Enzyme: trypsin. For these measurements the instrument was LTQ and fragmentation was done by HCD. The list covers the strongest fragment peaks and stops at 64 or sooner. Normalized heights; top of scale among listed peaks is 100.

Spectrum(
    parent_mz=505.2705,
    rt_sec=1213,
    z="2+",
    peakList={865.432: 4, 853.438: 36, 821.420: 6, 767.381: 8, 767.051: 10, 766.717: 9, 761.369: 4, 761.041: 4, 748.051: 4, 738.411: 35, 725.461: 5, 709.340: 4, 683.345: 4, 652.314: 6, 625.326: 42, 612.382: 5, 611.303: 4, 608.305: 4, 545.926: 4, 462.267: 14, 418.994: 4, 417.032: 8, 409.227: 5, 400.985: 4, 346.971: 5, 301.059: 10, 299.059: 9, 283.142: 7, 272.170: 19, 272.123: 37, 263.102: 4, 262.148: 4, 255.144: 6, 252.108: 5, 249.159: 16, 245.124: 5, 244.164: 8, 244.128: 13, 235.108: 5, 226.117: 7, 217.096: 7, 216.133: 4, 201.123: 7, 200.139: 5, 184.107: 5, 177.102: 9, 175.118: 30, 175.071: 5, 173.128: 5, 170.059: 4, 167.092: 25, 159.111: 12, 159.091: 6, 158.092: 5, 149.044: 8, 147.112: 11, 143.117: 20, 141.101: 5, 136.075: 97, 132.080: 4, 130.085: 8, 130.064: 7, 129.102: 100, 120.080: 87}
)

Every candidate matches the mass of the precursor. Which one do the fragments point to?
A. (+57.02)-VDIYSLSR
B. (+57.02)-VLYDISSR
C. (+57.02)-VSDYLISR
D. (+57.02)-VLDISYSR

Answer: A

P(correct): 0.85
Identified fragments: a1 = 129.102, imm. Y = 136.075, y1-NH3 = 158.092, internal SL-CO = 173.128, y1 = 175.118, internal SL = 201.123, a2 = 244.128, y2-NH3 = 245.124, y2 = 262.148, b2 = 272.123, y4 = 462.267, y5-NH3 = 608.305, y5 = 625.326, y6 = 738.411, y7 = 853.438